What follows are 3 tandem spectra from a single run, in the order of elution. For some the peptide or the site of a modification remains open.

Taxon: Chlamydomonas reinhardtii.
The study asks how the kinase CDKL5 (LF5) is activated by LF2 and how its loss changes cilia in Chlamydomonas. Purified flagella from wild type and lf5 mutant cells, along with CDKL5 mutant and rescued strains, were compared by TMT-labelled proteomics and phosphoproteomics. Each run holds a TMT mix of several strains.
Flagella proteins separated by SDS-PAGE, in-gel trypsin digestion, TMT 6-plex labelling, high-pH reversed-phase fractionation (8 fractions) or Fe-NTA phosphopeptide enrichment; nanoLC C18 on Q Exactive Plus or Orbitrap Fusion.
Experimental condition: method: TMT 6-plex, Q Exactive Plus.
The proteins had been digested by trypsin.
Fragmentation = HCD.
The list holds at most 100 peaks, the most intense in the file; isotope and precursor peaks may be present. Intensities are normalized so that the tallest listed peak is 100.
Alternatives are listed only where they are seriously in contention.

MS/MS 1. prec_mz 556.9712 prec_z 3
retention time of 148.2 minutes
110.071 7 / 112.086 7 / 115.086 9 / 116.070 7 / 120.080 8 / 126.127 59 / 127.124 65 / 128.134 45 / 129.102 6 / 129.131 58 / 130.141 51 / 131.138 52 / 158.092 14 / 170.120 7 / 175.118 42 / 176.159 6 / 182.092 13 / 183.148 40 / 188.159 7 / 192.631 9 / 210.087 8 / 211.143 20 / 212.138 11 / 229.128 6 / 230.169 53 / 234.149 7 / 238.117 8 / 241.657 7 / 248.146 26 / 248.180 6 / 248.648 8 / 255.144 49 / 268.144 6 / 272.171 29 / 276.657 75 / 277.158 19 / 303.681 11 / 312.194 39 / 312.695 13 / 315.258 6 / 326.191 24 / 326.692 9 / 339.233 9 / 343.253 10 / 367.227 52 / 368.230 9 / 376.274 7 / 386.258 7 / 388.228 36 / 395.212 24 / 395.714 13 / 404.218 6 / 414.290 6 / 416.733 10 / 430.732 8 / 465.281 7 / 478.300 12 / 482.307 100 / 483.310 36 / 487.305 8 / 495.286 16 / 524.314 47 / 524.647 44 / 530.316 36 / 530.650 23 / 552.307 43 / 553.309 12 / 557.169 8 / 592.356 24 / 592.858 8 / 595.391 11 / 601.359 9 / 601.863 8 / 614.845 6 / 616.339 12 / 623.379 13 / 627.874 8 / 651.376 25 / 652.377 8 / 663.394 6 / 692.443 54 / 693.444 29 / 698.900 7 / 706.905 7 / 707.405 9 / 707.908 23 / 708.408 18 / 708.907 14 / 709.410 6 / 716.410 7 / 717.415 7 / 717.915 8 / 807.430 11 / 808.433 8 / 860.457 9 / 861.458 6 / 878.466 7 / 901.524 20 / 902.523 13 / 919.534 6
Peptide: [TMT6plex]-HQGVS[Phospho]SAPLPLPR at M+1
Probability correct: 75%
Competing matches: [TMT6plex]-HQGVSS[Phospho]APLPLPR at M+1, 15%
Positional isomers that this scan does not fully resolve.
Species: Chlamydomonas reinhardtii
Interpreted peaks, assuming the first: 110.071 Imm-H, 112.086 Imm-R-17, 126.127 tag reporter, 127.124 tag reporter, 128.134 tag reporter, 129.131 tag reporter, 130.141 tag reporter, 131.138 tag reporter, 158.092 y1-17, 175.118 y1, 183.148 int(PL-28), 211.143 int(PL), 230.169 tag ion, 241.657 y4^2, 248.146 b2^2, 248.648 b2^2 isotope, 255.144 y2-17, 268.144 b3-17^2, 272.171 y2, 276.657 b3^2, 277.158 b3^2 isotope, 326.191 b4^2, 326.692 b4^2 isotope, 339.233 a1, 367.227 b1, 368.230 b1 isotope, 404.218 b6-98^2, 465.281 y4-17, 482.307 y4, 483.310 y4 isotope, 495.286 b2, 524.314 a3, 552.307 b3, 553.309 b3 isotope, 595.391 y5, 623.379 a4, 651.376 b4, 652.377 b4 isotope, 692.443 y6, 693.444 y6 isotope, 807.430 b6-98, 808.433 b6-98 isotope, 878.466 b7-98, 919.534 y9-98

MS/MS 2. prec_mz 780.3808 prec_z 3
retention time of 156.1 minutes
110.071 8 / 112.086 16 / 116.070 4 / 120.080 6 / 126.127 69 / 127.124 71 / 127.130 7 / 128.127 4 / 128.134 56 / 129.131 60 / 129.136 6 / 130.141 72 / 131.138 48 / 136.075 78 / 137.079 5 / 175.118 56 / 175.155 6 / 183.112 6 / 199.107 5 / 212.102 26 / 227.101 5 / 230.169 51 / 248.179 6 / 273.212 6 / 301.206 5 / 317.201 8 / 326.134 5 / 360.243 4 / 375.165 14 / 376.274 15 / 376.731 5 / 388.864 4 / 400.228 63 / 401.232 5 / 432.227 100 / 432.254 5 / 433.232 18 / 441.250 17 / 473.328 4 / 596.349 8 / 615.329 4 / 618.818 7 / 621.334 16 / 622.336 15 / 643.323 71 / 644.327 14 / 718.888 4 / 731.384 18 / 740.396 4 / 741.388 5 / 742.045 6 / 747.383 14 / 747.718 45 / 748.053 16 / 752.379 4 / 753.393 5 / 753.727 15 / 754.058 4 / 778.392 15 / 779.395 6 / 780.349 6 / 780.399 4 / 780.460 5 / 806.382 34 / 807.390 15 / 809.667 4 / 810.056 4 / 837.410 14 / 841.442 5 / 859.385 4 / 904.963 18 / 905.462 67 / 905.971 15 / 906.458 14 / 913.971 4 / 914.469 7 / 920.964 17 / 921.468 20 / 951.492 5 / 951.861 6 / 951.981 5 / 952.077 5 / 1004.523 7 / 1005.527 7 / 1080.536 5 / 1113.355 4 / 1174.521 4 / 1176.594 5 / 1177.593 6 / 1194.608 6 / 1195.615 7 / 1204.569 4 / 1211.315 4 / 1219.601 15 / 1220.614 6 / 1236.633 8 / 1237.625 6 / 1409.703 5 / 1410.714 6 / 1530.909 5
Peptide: [TMT6plex]-SDPNYVVPEEERLT[Phospho]PQR at M+1
Probability correct: 99%
Bonds covered: 7 of 16
Order not fixed by the main ion series: P3-N4, P8-T14, P15-Q16
Interpreted peaks: 112.086 Imm-R-17, 126.127 tag reporter, 127.124 tag reporter, 127.130 tag reporter, 128.127 tag reporter, 128.134 tag reporter, 129.131 tag reporter, 129.136 tag reporter, 130.141 tag reporter, 131.138 tag reporter, 136.075 Imm-Y, 137.079 Imm-Y isotope, 175.118 y1, 199.107 int(PE-28), 212.102 int(PN), 227.101 int(PE), 230.169 tag ion, 317.201 b1, 375.165 int(PNY), 376.731 y6-98^2, 400.228 y3, 401.232 y3 isotope, 432.227 b2, 433.232 b2 isotope, 441.250 y7-98^2, 596.349 y5-98, 615.329 a4, 618.818 y10-98^2, 643.323 b4, 644.327 b4 isotope, 747.383 p-98^3, 747.718 p-98^3 isotope, 748.053 p-98^3 2nd isotope, 778.392 a5, 779.395 a5 isotope, 780.399 a5 2nd isotope, 806.382 b5, 807.390 b5 isotope, 904.963 y15-98^2, 905.462 y15-98^2 isotope, 905.971 y15-98^2 2nd isotope, 920.964 b14-98^2, 921.468 b14-98^2 isotope, 1004.523 b7, 1005.527 b7 isotope, 1236.633 y10-98

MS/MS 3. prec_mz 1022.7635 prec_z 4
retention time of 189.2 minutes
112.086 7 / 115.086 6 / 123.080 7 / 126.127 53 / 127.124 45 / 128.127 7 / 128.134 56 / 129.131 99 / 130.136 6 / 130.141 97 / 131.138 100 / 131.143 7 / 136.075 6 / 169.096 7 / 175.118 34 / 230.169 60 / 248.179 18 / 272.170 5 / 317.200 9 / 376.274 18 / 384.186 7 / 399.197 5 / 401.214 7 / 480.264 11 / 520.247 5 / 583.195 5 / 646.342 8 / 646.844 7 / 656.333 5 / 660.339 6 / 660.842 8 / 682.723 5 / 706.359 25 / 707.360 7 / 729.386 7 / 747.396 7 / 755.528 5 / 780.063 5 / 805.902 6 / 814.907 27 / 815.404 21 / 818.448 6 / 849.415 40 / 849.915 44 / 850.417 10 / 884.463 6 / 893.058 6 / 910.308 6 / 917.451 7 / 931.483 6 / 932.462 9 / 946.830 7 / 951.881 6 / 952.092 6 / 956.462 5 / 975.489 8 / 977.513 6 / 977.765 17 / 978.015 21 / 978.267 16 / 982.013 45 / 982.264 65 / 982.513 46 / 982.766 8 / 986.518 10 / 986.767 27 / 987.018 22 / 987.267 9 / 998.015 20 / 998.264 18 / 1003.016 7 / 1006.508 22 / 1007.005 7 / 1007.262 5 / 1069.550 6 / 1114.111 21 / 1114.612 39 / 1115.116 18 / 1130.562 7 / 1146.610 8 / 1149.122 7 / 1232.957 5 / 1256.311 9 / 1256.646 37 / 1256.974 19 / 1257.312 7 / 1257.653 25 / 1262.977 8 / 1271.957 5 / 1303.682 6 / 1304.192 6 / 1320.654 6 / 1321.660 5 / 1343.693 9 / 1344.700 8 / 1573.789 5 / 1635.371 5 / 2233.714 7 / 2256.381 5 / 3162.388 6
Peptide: [TMT6plex]-SYPESRPTTAPPDS[Phospho]PSK[TMT6plex]LQTSPAIYM[Oxidation]GALSPER at M+2
Probability correct: 60%
Competing matches: [TMT6plex]-SYPESRPTTAPPDS[Phospho]PSK[TMT6plex]LQ[Deamidated]TSPAIYM[Oxidation]GALSPER at M+1, 15%; [TMT6plex]-SYPESRPTTAPPDSPSK[TMT6plex]LQTS[Phospho]PAIYM[Oxidation]GALSPER at M+2, 5%
Species: Chlamydomonas reinhardtii
Interpreted peaks, assuming the first: 112.086 Imm-R-17, 126.127 tag reporter, 127.124 tag reporter, 128.127 tag reporter, 128.134 tag reporter, 129.131 tag reporter, 130.136 tag reporter, 130.141 tag reporter, 131.138 tag reporter, 131.143 tag reporter, 136.075 Imm-Y, 175.118 y1, 230.169 tag ion, 317.200 b1, 384.186 y3-17, 401.214 y3, 480.264 b2, 520.247 y9^2, 660.339 b10^2, 660.842 b10^2 isotope, 706.359 b4, 707.360 b4 isotope, 729.386 y7, 805.902 b13-18^2, 814.907 b13^2, 815.404 b13^2 isotope, 849.415 b14-98^2, 849.915 b14-98^2 isotope, 850.417 b14-98^2 2nd isotope, 931.483 b6-18, 932.462 b6-17, 975.489 y9-64, 1130.562 b8-17, 1320.654 y12, 1321.660 y12 isotope, 1343.693 y13-64, 1344.700 y13-64 isotope